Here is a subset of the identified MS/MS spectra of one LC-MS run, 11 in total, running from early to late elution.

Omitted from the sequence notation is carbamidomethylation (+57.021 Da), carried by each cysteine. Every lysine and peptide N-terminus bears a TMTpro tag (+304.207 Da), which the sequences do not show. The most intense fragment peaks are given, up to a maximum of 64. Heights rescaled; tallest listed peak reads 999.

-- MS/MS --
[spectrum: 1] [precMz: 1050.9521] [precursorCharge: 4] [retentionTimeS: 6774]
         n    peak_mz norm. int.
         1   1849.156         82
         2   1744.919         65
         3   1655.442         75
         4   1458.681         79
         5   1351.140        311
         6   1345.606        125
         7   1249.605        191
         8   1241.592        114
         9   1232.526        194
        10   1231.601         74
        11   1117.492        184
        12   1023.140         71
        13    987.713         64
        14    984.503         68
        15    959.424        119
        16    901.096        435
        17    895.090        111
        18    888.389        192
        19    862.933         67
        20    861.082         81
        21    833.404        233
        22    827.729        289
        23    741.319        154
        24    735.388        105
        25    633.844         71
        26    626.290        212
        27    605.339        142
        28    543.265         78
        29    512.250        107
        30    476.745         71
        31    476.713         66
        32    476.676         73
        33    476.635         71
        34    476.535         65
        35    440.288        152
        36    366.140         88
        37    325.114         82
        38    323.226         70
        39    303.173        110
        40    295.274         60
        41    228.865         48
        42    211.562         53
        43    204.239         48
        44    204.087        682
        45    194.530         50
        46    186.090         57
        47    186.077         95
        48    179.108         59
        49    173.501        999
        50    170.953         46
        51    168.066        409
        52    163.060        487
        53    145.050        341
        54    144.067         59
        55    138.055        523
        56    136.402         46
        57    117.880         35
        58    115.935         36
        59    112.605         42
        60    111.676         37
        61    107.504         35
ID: YHYN[+1702.5813]GTLLDGTAFDNSYSR - good, 90%
PTMs: an N-glycan of composition HexNAc2Hex8 on N4
Protein's organism: Mus musculus
Matched peaks: 204.09: oxonium HexNAc, 138.06: oxonium HexNAc fragment, 901.10: Y1³⁺, 168.07: oxonium HexNAc-2H2O, 1351.14: Y1²⁺, 833.40: Y0³⁺, 626.29: y5, 1232.53: y11, 888.39: y7, 1249.61: Y0²⁺, 1117.49: y10, 741.32: y6, 440.29: a1, 605.34: b2, 1345.61: y12, 959.42: y8, 303.17: b2²⁺, 512.25: y4, 186.08: oxonium HexNAc-H2O, 366.14: oxonium HexHexNAc, 1458.68: y13, 633.84: b8²⁺, 144.07: oxonium HexNAc fragment

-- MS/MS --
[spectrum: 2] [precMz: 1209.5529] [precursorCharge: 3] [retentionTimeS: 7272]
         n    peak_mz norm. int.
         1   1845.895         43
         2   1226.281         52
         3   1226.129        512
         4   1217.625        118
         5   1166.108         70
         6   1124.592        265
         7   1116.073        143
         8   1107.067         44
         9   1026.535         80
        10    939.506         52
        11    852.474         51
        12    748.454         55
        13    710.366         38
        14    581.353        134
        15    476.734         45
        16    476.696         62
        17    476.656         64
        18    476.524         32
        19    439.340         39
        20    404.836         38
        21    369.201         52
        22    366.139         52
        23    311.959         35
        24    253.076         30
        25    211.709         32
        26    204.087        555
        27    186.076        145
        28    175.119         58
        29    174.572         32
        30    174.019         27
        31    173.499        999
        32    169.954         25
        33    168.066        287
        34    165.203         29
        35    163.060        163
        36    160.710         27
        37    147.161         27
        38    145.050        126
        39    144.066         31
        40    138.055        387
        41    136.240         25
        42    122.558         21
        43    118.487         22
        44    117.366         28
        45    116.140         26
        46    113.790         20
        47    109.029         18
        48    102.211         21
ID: TQLTCSLN[+1378.4757]SSGVDIVGHR - good, 90%
PTMs: an N-glycan of composition HexNAc2Hex6 on N8
Protein's organism: Mus musculus
Matched peaks: 204.09: oxonium HexNAc, 1226.13: Y1²⁺, 138.06: oxonium HexNAc fragment, 168.07: oxonium HexNAc-2H2O, 1124.59: Y0²⁺, 186.08: oxonium HexNAc-H2O, 581.35: y5, 1026.54: y10, 175.12: y1, 748.45: b4, 369.20: y3, 939.51: y9, 366.14: oxonium HexHexNAc, 852.47: y8, 144.07: oxonium HexNAc fragment

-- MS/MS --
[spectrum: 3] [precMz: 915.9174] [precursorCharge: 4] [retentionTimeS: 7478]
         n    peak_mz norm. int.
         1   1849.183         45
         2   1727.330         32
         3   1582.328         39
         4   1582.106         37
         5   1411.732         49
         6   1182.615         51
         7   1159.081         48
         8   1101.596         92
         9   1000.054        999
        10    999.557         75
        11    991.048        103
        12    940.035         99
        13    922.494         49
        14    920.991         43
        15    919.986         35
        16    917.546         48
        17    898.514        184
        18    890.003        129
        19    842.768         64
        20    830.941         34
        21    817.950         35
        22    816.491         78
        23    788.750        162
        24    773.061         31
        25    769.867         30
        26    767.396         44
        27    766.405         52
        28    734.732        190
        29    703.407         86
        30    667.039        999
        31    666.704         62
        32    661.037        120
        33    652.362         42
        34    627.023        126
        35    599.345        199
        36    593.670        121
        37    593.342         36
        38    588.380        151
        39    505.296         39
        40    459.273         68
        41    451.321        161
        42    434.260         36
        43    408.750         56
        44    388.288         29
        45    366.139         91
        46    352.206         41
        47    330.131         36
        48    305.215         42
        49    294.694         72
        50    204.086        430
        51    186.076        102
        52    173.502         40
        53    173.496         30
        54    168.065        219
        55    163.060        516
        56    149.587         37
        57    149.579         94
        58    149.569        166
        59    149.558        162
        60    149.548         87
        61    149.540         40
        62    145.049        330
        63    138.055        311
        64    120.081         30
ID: EAFN[+1864.6342]ITLDHK - good, 90%
PTMs: an N-glycan of composition HexNAc2Hex9 on N4
Protein's organism: Mus musculus
Matched peaks: 1000.05: Y1²⁺, 667.04: Y1³⁺, 204.09: oxonium HexNAc, 138.06: oxonium HexNAc fragment, 168.07: oxonium HexNAc-2H2O, 599.35: Y0³⁺, 734.73: Y2³⁺, 898.51: Y0²⁺, 788.75: Y3³⁺, 451.32: y1, 588.38: y2, 186.08: oxonium HexNAc-H2O, 1101.60: Y2²⁺, 366.14: oxonium HexHexNAc, 703.41: y3, 816.49: y4, 294.69: y2²⁺, 459.27: y5²⁺, 842.77: Y4³⁺, 408.75: y4²⁺, 766.41: b4, 1182.62: Y3²⁺, 917.55: y5, 652.36: b3, 305.22: intact tag, 352.21: y3²⁺, 505.30: b2, 434.26: b1, 120.08: immonium F

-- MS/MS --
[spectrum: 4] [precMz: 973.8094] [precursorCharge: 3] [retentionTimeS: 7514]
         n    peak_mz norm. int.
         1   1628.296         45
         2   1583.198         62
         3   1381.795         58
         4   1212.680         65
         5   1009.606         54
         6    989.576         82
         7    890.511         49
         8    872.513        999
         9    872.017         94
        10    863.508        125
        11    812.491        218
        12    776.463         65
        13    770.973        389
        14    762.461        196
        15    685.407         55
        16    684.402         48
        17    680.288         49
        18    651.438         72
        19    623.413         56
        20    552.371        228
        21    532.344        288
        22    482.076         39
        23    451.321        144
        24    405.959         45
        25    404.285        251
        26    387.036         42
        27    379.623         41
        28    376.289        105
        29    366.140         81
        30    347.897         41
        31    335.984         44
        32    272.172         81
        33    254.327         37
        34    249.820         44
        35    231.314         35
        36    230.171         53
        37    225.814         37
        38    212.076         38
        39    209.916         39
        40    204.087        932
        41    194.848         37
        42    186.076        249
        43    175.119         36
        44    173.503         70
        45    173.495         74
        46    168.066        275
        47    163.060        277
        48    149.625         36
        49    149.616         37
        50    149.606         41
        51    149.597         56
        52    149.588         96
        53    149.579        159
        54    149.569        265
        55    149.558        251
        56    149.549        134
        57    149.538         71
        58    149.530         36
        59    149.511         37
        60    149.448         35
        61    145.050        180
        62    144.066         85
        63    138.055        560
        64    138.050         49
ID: VQPFN[+1378.4757]VTK - good, 90%
PTMs: an N-glycan of composition HexNAc2Hex6 on N5
Protein's organism: Mus musculus
Matched peaks: 872.51: Y1²⁺, 204.09: oxonium HexNAc, 138.06: oxonium HexNAc fragment, 770.97: Y0²⁺, 532.34: b2, 168.07: oxonium HexNAc-2H2O, 404.29: b1, 186.08: oxonium HexNAc-H2O, 552.37: y2, 451.32: y1, 376.29: a1, 144.07: oxonium HexNAc fragment, 989.58: b6, 366.14: oxonium HexHexNAc, 651.44: y3, 776.46: b4, 1009.61: y6, 890.51: b5

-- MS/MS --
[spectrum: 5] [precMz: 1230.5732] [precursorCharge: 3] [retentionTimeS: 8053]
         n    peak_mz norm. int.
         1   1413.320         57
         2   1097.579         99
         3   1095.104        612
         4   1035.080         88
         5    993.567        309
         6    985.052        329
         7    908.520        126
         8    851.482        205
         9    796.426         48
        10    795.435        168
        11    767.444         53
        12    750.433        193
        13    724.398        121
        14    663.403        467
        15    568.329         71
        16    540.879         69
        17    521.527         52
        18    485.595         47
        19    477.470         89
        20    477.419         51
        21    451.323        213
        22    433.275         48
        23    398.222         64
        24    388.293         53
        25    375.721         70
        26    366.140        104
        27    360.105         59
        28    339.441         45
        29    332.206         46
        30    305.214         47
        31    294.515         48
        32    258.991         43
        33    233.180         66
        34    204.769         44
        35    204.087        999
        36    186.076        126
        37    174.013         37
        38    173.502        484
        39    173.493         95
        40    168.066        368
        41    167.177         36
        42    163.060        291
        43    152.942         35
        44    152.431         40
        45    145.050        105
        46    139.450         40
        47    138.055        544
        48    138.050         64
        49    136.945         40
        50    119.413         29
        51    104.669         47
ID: GAYQALN[+1702.5813]LTSPDK with an M+1 precursor - good, 90%
PTMs: an N-glycan of composition HexNAc2Hex8 on N7
Matched peaks: 204.09: oxonium HexNAc, 1095.10: Y1²⁺, 138.06: oxonium HexNAc fragment, 663.40: y3, 168.07: oxonium HexNAc-2H2O, 993.57: Y0²⁺, 451.32: y1, 851.48: y5, 750.43: y4, 795.44: b5, 186.08: oxonium HexNAc-H2O, 908.52: b6, 724.40: b4, 366.14: oxonium HexHexNAc, 375.72: y4²⁺, 767.44: a5, 433.28: b2, 305.21: intact tag, 332.21: y3²⁺

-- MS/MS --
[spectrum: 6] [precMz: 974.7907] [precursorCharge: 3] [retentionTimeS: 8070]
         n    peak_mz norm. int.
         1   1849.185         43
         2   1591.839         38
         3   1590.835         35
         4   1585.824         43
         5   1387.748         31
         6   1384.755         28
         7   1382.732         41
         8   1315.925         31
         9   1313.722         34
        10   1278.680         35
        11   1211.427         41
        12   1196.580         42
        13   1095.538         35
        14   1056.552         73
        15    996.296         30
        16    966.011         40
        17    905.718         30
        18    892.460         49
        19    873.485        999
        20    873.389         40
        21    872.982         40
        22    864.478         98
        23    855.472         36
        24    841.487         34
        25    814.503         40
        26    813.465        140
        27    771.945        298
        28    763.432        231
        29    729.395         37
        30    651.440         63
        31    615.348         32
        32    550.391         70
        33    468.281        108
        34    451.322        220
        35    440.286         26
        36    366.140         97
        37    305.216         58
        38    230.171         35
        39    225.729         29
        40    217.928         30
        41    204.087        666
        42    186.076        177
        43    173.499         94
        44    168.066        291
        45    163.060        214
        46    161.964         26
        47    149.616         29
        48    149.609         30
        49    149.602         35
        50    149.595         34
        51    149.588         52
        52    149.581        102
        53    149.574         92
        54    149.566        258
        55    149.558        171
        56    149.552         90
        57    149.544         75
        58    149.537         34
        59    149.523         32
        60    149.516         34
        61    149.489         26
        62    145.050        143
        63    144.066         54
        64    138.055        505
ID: YFN[+1378.4757]YTVK with an M+1 precursor - good, 90%
PTMs: an N-glycan of composition HexNAc2Hex6 on N3
Protein's organism: Mus musculus
Matched peaks: 873.49: Y1²⁺, 204.09: oxonium HexNAc, 138.06: oxonium HexNAc fragment, 771.95: Y0²⁺, 168.07: oxonium HexNAc-2H2O, 451.32: y1, 186.08: oxonium HexNAc-H2O, 468.28: b1, 366.14: oxonium HexHexNAc, 550.39: y2, 651.44: y3, 305.22: intact tag, 144.07: oxonium HexNAc fragment, 892.46: b4, 814.50: y4, 729.40: b3, 615.35: b2, 440.29: a1

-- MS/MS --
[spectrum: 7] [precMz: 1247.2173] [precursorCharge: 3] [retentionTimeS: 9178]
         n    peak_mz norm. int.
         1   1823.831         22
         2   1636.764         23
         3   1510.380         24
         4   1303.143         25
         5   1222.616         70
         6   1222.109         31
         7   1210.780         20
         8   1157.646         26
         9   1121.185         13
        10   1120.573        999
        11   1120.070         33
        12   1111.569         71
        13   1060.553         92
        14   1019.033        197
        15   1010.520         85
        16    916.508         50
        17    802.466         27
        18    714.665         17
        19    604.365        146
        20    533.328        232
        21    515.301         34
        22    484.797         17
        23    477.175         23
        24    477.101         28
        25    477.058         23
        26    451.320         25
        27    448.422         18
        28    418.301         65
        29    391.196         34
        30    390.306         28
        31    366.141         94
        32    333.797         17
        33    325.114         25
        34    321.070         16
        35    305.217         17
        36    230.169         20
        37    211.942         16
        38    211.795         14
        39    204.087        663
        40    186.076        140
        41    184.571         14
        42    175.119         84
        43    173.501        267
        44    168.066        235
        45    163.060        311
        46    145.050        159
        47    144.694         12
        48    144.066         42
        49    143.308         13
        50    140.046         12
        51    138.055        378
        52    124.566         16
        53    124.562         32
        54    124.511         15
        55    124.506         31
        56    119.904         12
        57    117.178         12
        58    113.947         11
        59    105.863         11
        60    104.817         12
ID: LDAPTNLQFVN[+1702.5813]ETDR - good, 90%
PTMs: an N-glycan of composition HexNAc2Hex8 on N11
Protein's organism: Mus musculus
Matched peaks: 1120.57: Y1²⁺, 204.09: oxonium HexNAc, 138.06: oxonium HexNAc fragment, 168.07: oxonium HexNAc-2H2O, 533.33: b2, 1019.03: Y0²⁺, 604.37: b3, 186.08: oxonium HexNAc-H2O, 366.14: oxonium HexHexNAc, 175.12: y1, 1222.62: Y2²⁺ 13C, 418.30: b1, 916.51: b6, 144.07: oxonium HexNAc fragment, 391.20: y3, 1222.11: Y2²⁺, 390.31: a1, 802.47: b5, 1157.65: b8, 1303.14: Y3²⁺, 305.22: intact tag

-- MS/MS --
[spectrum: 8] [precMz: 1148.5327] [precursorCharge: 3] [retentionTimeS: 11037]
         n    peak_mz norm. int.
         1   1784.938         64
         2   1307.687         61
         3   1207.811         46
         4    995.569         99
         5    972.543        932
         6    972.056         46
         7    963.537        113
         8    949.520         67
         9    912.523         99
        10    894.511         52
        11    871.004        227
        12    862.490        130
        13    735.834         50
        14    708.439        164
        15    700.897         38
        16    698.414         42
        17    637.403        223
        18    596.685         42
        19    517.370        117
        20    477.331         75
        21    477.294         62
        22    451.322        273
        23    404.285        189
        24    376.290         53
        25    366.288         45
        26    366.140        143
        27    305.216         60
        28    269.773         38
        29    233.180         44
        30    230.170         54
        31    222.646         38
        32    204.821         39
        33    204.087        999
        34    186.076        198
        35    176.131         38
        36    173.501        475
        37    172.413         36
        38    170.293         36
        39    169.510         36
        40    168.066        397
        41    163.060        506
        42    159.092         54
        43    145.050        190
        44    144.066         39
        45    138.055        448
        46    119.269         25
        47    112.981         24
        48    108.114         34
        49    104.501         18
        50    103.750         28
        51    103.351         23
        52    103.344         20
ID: VIN[+1702.5813]DTWAWK - good, 90%
PTMs: an N-glycan of composition HexNAc2Hex8 on N3
Protein's organism: Mus musculus
Matched peaks: 204.09: oxonium HexNAc, 972.54: Y1²⁺, 138.06: oxonium HexNAc fragment, 168.07: oxonium HexNAc-2H2O, 451.32: y1, 871.00: Y0²⁺, 637.40: y2, 186.08: oxonium HexNAc-H2O, 404.29: b1, 708.44: y3, 366.14: oxonium HexHexNAc, 517.37: b2, 995.57: y5, 305.22: intact tag, 159.09: immonium W, 376.29: a1, 144.07: oxonium HexNAc fragment

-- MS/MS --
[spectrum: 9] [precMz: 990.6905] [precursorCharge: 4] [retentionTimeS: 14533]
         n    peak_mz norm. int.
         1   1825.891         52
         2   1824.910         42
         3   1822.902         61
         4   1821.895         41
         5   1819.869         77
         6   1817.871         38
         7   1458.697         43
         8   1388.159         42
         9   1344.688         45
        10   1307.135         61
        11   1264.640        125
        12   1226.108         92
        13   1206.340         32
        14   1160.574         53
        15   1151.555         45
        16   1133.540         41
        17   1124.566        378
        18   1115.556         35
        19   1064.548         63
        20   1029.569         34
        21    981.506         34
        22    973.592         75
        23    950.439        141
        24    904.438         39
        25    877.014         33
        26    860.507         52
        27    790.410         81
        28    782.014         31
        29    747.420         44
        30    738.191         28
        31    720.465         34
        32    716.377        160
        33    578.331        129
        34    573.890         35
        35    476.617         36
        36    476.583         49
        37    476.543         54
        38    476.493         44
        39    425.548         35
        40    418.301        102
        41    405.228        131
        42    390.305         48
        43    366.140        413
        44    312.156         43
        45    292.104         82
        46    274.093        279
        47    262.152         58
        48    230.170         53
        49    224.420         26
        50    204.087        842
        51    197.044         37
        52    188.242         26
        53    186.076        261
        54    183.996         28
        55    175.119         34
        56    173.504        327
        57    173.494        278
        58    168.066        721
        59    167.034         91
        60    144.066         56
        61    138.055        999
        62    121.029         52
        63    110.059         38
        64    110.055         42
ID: LCPDCPLLAPLN[+1913.6770]DSR with an M+1 precursor - good, 90%
PTMs: an N-glycan of composition HexNAc4Hex5NeuAc1 on N12
Protein's organism: Bos taurus
Matched peaks: 138.06: oxonium HexNAc fragment, 204.09: oxonium HexNAc, 168.07: oxonium HexNAc-2H2O, 366.14: oxonium HexHexNAc, 1124.57: Y1²⁺, 274.09: oxonium NeuAc-H2O, 186.08: oxonium HexNAc-H2O, 950.44: b5, 578.33: b2, 418.30: b1, 1226.11: Y2²⁺, 292.10: oxonium NeuAc, 790.41: b4, 1307.14: Y3²⁺, 262.15: y2, 144.07: oxonium HexNAc fragment, 1160.57: b7, 390.31: a1, 1344.69: b9, 1388.16: Y4²⁺, 175.12: y1

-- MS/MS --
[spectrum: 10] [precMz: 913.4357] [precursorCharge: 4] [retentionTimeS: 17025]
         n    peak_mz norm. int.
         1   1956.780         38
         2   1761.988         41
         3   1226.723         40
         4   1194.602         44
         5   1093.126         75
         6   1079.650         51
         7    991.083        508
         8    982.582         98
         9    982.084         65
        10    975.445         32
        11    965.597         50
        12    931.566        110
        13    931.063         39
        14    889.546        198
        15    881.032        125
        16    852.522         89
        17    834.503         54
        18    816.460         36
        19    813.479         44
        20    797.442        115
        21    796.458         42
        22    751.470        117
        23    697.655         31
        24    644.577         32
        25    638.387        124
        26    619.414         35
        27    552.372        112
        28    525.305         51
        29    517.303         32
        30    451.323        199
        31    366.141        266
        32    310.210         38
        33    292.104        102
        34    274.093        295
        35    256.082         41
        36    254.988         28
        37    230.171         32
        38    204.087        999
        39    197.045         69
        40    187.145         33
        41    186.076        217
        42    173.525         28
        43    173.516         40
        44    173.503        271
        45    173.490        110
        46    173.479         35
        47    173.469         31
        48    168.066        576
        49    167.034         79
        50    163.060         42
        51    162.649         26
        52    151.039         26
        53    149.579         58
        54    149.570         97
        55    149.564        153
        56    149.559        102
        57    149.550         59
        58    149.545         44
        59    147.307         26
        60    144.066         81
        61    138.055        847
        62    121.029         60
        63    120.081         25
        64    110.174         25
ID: GYLLTLN[+1872.6505]FTK - good, 90%
PTMs: an N-glycan of composition HexNAc3Hex6NeuAc1 on N7
Protein's organism: Mus musculus
Matched peaks: 204.09: oxonium HexNAc, 138.06: oxonium HexNAc fragment, 168.07: oxonium HexNAc-2H2O, 991.08: Y1²⁺, 274.09: oxonium NeuAc-H2O, 366.14: oxonium HexHexNAc, 186.08: oxonium HexNAc-H2O, 451.32: y1, 889.55: Y0²⁺, 638.39: b3, 751.47: b4, 552.37: y2, 292.10: oxonium NeuAc, 852.52: b5, 144.07: oxonium HexNAc fragment, 834.50: b5-H2O, 525.31: b2, 1079.65: b7, 965.60: b6, 813.48: y4, 796.46: y4-NH3, 1226.72: b8, 120.08: immonium F

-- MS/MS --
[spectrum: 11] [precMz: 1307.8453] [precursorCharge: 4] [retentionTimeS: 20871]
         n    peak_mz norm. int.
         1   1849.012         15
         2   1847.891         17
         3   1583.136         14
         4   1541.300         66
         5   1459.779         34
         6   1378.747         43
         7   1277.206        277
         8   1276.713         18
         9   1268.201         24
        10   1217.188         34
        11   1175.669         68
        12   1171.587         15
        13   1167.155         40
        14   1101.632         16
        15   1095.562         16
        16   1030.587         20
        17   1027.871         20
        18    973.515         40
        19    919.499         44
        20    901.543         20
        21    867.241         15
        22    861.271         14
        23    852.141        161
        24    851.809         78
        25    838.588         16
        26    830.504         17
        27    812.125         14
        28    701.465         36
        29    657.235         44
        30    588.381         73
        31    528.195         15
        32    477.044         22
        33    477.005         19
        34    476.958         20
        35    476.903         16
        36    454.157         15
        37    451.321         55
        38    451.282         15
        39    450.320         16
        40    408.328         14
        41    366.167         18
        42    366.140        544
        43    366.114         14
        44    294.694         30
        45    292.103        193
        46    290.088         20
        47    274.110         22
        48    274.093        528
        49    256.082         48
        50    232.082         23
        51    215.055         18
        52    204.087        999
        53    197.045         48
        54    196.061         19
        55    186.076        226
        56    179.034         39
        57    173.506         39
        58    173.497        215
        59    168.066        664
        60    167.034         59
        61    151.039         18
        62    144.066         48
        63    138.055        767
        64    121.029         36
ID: GLGFNLTELAEAEIHK with an N-glycan of about 2878 Da, composition not settled - good, 90%
Matched peaks: 204.09: oxonium HexNAc, 138.06: oxonium HexNAc fragment, 168.07: oxonium HexNAc-2H2O, 366.14: oxonium HexHexNAc, 274.09: oxonium NeuAc-H2O, 1277.21: Y1²⁺, 186.08: oxonium HexNAc-H2O, 292.10: oxonium NeuAc, 852.14: Y1³⁺ 13C, 851.81: Y1³⁺, 588.38: y2, 1175.67: Y0²⁺, 451.32: y1, 144.07: oxonium HexNAc fragment, 657.24: oxonium HexHexNAcNeuAc, 919.50: Y2³⁺, 1378.75: Y2²⁺, 973.52: Y3³⁺, 701.47: y3, 1459.78: Y3²⁺, 294.69: y2²⁺, 1030.59: y6, 901.54: y5, 830.50: y4, 1101.63: y7, 528.20: oxonium Hex2HexNAc

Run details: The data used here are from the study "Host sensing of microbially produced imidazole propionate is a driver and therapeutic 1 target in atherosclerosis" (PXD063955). The sample is from Mus musculus. Digestion: trypsin. For these measurements the instrument was Orbitrap Fusion and fragmentation was done by HCD.